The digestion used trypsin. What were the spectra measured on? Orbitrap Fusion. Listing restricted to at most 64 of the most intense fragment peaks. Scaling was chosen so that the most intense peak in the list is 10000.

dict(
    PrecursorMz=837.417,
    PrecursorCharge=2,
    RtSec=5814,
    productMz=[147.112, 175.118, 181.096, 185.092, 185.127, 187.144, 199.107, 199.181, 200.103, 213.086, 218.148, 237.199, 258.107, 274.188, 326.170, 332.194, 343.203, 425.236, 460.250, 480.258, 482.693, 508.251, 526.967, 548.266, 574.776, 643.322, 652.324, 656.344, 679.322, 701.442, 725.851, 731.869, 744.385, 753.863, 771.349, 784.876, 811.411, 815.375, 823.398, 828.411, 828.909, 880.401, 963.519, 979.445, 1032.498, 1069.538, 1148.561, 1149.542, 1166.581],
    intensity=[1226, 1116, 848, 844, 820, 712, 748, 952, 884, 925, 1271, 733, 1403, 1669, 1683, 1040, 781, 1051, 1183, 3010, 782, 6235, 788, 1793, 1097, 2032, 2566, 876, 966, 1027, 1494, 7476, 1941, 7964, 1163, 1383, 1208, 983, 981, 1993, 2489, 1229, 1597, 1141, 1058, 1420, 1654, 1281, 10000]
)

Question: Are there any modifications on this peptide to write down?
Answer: No, nothing to report.

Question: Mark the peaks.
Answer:
- y(1), 147.112
- int(AI), 185.127
- y(2), 218.148
- b(3), 258.107
- y(3), 332.194
- a(5), 480.258
- b(5), 508.251
- y(5), 548.266
- y(12)-H2O²⁺, 643.322
- y(12)²⁺, 652.324
- y(14)²⁺, 744.385
- parent-H2O²⁺, 828.411
- parent-NH3²⁺, 828.909
- y(10), 1069.538
- y(11)-H2O, 1148.561
- y(11), 1166.581

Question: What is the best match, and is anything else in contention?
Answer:
1) ADAIHPGFGFLSENAK 99%

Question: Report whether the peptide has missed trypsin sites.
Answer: Zero missed sites.

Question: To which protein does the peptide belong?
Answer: Biotin carboxylase (accC, C0CVY8, [Clostridium] asparagiforme), residues 75 to 90; it is shared, with other genes numbering 1.

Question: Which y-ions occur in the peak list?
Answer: y1, y2, y3, y5, y10, y11, y12 and y14.

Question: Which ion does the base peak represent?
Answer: You are looking at y(11) at m/z 1166.581, which corresponds to the last 11 residues (PGFGFLSENAK), charge 1+.